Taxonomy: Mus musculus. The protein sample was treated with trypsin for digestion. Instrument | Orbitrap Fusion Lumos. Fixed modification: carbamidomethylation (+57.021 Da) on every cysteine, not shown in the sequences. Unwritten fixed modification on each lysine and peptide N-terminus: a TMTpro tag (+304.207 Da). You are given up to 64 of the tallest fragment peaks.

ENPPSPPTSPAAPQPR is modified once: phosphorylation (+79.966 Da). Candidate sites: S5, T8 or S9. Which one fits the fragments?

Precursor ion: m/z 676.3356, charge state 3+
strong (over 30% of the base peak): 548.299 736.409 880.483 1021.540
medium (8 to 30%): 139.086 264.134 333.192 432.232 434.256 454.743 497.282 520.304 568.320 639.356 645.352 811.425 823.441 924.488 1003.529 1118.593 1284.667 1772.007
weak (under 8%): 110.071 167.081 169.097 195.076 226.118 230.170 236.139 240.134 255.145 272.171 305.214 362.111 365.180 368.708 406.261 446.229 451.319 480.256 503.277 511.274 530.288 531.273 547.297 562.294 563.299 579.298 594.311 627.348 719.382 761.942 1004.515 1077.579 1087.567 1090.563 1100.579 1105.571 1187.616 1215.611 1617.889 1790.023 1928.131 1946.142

It is S5, and not T8, that fits y9 at 924.488, y10 at 1021.540 and y11 at 1118.593. What is seen for y8 at 823.441, y10 at 1021.540 and y11 at 1118.593 fits S5 and does not fit S9. The site is S5: ENPPS(+79.97)PPTSPAAPQPR.

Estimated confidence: very high, 99%
Labelled peaks: 548.299 is b2, 1021.540 is y10, 736.409 is y7, 1118.593 is y11, 823.441 is y8, 924.488 is y9, 434.256 is b1, 497.282 is y4, 811.425 is b5-H3PO4, 1284.667 is y13-H3PO4, 520.304 is a2, 639.356 is y6, 645.352 is b3, 568.320 is y5, 1003.529 is y10-H2O, 255.145 is y2-NH3, 480.256 is y4-NH3, 305.214 is tag ion, 406.261 is a1, 368.708 is y7++, 272.171 is y2, 531.273 is b2-NH3, 1100.579 is y11-H2O, 226.118 is PQ internal, 1187.616 is y12-H3PO4, 240.134 is PAA internal, 169.097 is PA internal, 594.311 is y12-H3PO4++, 530.288 is b2-H2O, 562.294 is PAAPQP internal, 362.111 is PPS(+79.97) internal, 719.382 is y7-NH3, 1004.515 is y10-NH3, 511.274 is y10++